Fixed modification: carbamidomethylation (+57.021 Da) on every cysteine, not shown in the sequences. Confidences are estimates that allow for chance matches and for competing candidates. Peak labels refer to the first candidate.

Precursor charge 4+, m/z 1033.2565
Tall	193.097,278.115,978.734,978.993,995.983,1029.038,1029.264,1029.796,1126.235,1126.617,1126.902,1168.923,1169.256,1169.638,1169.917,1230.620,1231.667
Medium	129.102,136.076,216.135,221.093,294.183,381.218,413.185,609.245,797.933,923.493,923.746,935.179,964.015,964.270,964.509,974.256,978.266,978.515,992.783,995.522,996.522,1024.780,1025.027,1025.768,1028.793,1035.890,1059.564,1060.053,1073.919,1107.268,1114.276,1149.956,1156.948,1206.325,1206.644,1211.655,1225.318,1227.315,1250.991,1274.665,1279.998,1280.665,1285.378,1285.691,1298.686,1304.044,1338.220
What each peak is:
mz,ion
294.183,y2 +KF
381.218,y3 +S
1126.235,y32³⁺
1168.923,y34³⁺ +GA
1230.620,y36³⁺ +GQ
221.093,b2 +GY
278.115,b3 +G
193.097,a2
136.076,Y immonium
1169.256,y34³⁺ 13C
Peptide matches: {"GYGYGQGAGTLSTDKGESLGIKHEEAPGHRPTTNPNASKF": 0.60}

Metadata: This one is from Homo sapiens. Fragment ions were generated by HCD.